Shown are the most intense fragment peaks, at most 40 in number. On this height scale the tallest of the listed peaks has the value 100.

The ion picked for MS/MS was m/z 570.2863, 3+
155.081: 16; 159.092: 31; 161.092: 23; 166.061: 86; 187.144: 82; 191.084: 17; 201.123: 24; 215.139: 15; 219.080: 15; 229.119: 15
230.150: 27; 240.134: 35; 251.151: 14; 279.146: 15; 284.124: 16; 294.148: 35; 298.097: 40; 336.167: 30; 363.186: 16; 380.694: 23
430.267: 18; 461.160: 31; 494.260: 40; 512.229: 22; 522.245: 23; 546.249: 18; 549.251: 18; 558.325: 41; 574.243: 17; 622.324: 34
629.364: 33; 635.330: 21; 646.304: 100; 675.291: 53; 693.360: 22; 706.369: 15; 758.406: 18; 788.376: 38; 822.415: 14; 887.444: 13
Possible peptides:
  TIC(cam)HYIVEAGASLM(ox)K (firm, 99%)
Modifications: carbamidomethylation on C3 and oxidation on M14
Monoisotopic mass: 1707.8324 Da
Error: +2.7 ppm
Share of listed intensity explained: 46%
Backbone bonds with an ion: 9 of 14
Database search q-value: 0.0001
Protein: Diacylglycerol kinase zeta (Dgkz, Q80UP3)
Residues: 873-887
Protein's organism: Mus musculus
Observed mass: 1707.837 Da
Ion assignments:
* 187.144 = a2
* 215.139 = b2
* 230.150 = y2-64
* 294.148 = y2
* 430.267 = y4-64
* 461.160 = internal C(cam)HY
* 494.260 = y4
* 512.229 = b4
* 558.325 = y6-64
* 574.243 = internal IC(cam)HY
* 622.324 = y6
* 629.364 = y7-64
* 675.291 = b5
* 693.360 = y7
* 758.406 = y8-64
* 788.376 = b6
* 887.444 = b7

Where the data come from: The sample was prepared from Mus musculus. enzyme=trypsin. Spectra from Q Exactive, fragmentation method HCD.